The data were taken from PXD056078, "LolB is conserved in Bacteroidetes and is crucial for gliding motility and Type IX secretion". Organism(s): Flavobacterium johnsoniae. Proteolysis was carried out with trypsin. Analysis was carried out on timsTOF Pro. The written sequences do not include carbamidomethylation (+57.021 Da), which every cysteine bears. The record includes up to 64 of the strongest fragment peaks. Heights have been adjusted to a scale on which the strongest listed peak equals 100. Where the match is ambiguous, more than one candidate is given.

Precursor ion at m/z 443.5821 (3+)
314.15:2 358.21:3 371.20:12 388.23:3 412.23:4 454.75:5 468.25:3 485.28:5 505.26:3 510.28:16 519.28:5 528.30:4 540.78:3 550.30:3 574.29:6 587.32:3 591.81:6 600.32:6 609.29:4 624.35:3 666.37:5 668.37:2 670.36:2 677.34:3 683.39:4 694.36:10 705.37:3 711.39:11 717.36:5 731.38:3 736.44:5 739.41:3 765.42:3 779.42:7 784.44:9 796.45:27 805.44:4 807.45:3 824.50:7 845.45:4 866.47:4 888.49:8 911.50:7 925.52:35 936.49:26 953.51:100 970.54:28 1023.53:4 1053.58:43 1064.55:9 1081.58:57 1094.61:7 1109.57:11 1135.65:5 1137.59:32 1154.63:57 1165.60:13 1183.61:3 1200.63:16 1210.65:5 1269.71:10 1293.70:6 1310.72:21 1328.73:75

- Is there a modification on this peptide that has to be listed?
  No, nothing to report.

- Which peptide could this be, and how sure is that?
  RVDRPSLEQTK - firm, 99%

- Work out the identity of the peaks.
  b8 = 953.51; p = 1328.73; b9 = 1081.58; a9 = 1053.58; a8 = 925.52; b8-NH3 = 936.49; b4-NH3 = 510.28; b10-NH3 = 1165.60; b3 = 371.20; b6 = 711.39; b6-NH3 = 694.36; b9-NH3 = 1064.55; b10++ = 591.81; a6 = 683.39; b5 = 624.35; y6 = 705.37; y4 = 505.26; y3-H2O = 358.21; b7-NH3 = 807.45; b8-H2O++ = 468.25

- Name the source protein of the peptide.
  TonB-dependent receptor (BKM63_02635, A0A1J7CNN7), residues 543 to 553; it is shared, with other genes numbering 1.

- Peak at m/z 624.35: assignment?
  Peak m/z 624.35 -> b5: the first 5 residues (RVDRP), charge 1+.

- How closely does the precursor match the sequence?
  Theoretical m/z = 443.5809, thus error = +2.7 ppm.

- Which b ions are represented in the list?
  b3, b5, b6, b8, b9 and b10.